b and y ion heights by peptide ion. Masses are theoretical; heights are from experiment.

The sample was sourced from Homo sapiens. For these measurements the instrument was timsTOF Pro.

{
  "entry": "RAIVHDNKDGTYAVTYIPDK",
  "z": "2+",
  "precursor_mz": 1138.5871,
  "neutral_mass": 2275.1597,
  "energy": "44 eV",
  "mz_array": [359.193, 440.298, 472.277, 577.357, 692.384, 736.388, 1049.549, 1540.787],
  "intensity_array": [78, 56, 100, 38, 69, 53, 38, 20],
  "label": ["y3", "b4", "y4", "b5", "b6", "y6", "b9", "b14"]
}

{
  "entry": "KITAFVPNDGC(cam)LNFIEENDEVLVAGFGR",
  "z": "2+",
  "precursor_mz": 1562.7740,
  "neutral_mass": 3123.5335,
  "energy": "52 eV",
  "mz_array": [436.230, 507.267, 606.336, 660.408, 871.504, 986.531, 1043.552],
  "intensity_array": [100, 31, 22, 78, 22, 22, 82],
  "label": ["y4", "y5", "y6", "b6", "b8", "b9", "b10"]
}

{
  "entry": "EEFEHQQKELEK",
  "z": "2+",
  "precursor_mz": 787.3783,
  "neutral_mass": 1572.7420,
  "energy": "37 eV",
  "mz_array": [259.092, 276.155, 518.282, 646.377, 800.321, 1039.553, 1168.596],
  "intensity_array": [92, 100, 36, 83, 17, 19, 61],
  "label": ["b2", "y2", "y4", "y5", "b6", "y8", "y9"]
}